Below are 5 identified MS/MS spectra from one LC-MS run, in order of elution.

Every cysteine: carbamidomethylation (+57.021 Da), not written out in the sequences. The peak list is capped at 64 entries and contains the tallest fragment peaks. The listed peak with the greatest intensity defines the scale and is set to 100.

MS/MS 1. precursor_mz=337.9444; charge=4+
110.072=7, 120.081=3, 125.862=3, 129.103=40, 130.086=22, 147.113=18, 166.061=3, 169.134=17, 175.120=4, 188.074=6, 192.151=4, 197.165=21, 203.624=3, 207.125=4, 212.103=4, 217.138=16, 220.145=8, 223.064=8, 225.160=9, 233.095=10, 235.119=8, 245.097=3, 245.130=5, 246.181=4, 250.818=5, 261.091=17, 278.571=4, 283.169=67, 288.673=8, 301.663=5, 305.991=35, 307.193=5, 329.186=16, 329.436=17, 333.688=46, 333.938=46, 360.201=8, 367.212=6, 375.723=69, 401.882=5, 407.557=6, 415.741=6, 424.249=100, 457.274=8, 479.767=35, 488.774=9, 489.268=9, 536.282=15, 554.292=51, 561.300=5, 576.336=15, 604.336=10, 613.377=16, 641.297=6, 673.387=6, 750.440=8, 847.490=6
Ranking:
1. KIMEPHRPNVK [99%]
Share of listed intensity explained: 72%
Stretches of unproven order: P8-N9
Fragment assignments: {"y7++": 424.249, "y6++": 375.723, "y7+++": 283.169, "y9++": 554.292, "precursor-NH3++++": 333.688, "precursor-NH3++++ isotope": 333.938, "y1-H2O": 129.103, "y8-H2O++": 479.767, "y1-NH3": 130.086, "y1": 147.113, "int. ME": 261.091, "int. IM-CO": 217.138, "y5": 613.377, "int. ME-CO": 233.095, "y8++": 488.774, "b2-NH3": 225.160, "y6": 750.440, "y4": 457.274, "int. PH": 235.119, "imm H": 110.072, "y10+++": 407.557, "y6-NH3++": 367.212, "y7": 847.490, "y6+++": 250.818, "int. IM": 245.130, "y5++": 307.193, "y2": 246.181, "int. PH-CO": 207.125, "int. PN": 212.103}

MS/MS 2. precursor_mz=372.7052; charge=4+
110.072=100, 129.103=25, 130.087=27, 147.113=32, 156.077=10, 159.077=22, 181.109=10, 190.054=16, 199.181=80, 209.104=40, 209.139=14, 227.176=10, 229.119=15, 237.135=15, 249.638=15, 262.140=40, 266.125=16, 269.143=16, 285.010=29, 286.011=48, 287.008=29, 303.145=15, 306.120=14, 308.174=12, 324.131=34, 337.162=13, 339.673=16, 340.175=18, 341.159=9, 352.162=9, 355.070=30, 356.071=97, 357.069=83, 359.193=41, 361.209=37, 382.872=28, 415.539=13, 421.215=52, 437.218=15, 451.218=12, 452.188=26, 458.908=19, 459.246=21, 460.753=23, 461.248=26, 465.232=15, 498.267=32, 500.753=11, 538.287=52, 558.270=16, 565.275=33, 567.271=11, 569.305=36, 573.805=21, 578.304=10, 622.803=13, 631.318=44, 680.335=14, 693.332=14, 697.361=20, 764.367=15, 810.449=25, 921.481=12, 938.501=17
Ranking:
1. LIDAHQLQAHVDK [99%]
Share of listed intensity explained: 64%
Stretches of unproven order: none
Fragment assignments: {"imm H": 110.072, "a2": 199.181, "y11+++": 421.215, "y9++": 538.287, "y11++": 631.318, "y9+++": 359.193, "y2": 262.140, "int. AH": 209.104, "y3": 361.209, "y5": 569.305, "int. DAH": 324.131, "y4": 498.267, "y1": 147.113, "y10+++": 382.872, "y1-NH3": 130.087, "y8-NH3++": 461.248, "int. DAHQ": 452.188, "y1-H2O": 129.103, "y7": 810.449, "y8-H2O++": 460.753, "y12+++ isotope": 459.246, "y10++": 573.805, "y6": 697.361, "y12+++": 458.908, "y8": 938.501, "int. HQ": 266.125, "y4++": 249.638, "int. HV": 237.135, "int. ID": 229.119, "int. IDAH": 437.218, "y6-NH3": 680.335, "int. HV-CO": 209.139, "int. AHQ": 337.162, "y11-NH3++": 622.803, "int. AHV": 308.174, "y8-NH3": 921.481, "y3++": 181.109, "b2": 227.176, "int. HVD": 352.162}

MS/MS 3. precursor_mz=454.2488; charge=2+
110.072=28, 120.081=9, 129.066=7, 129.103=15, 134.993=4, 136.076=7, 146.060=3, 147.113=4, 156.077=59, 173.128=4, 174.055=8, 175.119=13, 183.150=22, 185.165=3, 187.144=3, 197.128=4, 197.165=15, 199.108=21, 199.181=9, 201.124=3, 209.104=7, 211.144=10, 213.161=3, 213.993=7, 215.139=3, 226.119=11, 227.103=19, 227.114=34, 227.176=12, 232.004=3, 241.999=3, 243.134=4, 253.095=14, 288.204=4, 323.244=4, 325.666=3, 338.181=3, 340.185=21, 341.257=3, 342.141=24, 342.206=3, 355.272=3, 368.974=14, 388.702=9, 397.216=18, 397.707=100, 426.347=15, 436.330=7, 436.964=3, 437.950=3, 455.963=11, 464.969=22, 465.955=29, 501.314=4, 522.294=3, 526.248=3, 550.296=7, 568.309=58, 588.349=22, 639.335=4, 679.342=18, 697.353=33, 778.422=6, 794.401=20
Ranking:
1. LPQ[Deamidated]LIDAH [99%]
Share of listed intensity explained: 62%
Stretches of unproven order: none
Fragment assignments: {"y7++": 397.707, "y1": 156.077, "y5": 568.309, "y2": 227.114, "y6": 697.353, "imm H": 110.072, "y3": 342.141, "a2": 183.150, "int. PQ[Deamidated]-CO": 199.108, "b3": 340.185, "y7": 794.401, "int. PQ[Deamidated]": 227.103, "y6-H2O": 679.342, "int. LI": 227.176, "b2": 211.144, "y7-H2O++": 388.702, "int. LI-CO": 199.181, "y5-H2O": 550.296, "y2-H2O": 209.104, "int. PQ[Deamidated]LIDA": 639.335, "int. Q[Deamidated]L": 243.134, "int. Q[Deamidated]L-CO": 215.139}

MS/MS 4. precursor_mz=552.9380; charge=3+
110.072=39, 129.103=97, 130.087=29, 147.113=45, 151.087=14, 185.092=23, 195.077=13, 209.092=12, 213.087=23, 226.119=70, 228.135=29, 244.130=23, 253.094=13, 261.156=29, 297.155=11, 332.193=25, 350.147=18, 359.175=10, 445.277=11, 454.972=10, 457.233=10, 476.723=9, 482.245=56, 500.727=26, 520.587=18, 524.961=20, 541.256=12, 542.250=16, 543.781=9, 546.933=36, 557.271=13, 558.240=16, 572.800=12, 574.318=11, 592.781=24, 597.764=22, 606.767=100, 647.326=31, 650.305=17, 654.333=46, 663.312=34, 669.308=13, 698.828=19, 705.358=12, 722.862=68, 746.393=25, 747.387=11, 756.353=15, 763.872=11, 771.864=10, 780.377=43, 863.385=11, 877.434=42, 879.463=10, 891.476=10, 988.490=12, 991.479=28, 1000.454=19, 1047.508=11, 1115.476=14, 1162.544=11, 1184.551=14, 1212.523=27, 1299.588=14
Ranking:
1. PDHYRPWMEIANK [99%]
Share of listed intensity explained: 63%
Stretches of unproven order: P6-W7
Fragment assignments: {"b9++": 606.767, "y1-H2O": 129.103, "y11++": 722.862, "y11+++": 482.245, "y10++": 654.333, "y1": 147.113, "y12++": 780.377, "imm H": 110.072, "precursor-H2O+++": 546.933, "b10++": 663.312, "y1-NH3": 130.087, "y2": 261.156, "b9": 1212.523, "y3": 332.193, "y2-NH3": 244.130, "a2": 185.092, "b2": 213.087, "b9-H2O++": 597.764, "b11++": 698.828, "y12+++": 520.587, "b3": 350.147, "b8++": 542.250, "int. DH": 253.094, "b2-H2O": 195.077, "b5": 669.308, "y6": 705.358, "y9++": 572.800, "y8": 988.490, "y4": 445.277, "y5": 574.318, "y12-NH3++": 771.864, "int. HYR": 457.233, "b7++": 476.723}

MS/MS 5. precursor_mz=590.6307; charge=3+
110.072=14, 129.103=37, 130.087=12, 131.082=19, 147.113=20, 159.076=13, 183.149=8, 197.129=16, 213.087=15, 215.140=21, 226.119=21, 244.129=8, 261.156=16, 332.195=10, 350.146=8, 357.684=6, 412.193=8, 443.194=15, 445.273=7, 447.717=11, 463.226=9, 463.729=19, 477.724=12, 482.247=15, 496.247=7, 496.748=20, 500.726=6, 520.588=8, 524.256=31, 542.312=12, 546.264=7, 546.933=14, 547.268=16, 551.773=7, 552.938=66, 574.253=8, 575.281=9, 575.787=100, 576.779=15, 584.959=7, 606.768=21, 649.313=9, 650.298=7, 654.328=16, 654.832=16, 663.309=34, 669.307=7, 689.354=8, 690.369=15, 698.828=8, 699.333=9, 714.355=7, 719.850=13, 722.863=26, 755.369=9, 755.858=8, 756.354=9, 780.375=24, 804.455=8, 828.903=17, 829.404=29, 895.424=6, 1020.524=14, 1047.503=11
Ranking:
1. LPDHYRPWMEIANK [99%]
Share of listed intensity explained: 46%
Stretches of unproven order: Y5-E10
Fragment assignments: {"y13+++": 552.938, "y1-H2O": 129.103, "b10++": 663.309, "y13++ isotope": 829.404, "y11++": 722.863, "y12++": 780.375, "y1": 147.113, "y2++": 131.082, "y13++": 828.903, "y10++ isotope": 654.832, "y10++": 654.328, "y2": 261.156, "y11+++": 482.247, "imm H": 110.072, "b11++": 719.850, "y1-NH3": 130.087, "y3": 332.195, "b4": 463.226, "b12++": 755.369, "a2": 183.149, "y12+++": 520.588, "int. PDH": 350.146, "y2-NH3": 244.129, "precursor-NH3+++": 584.959, "y11-NH3++": 714.355, "int. PDHYR": 669.307, "y4": 445.273}

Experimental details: organism=Homo sapiens. Fragmentation: HCD.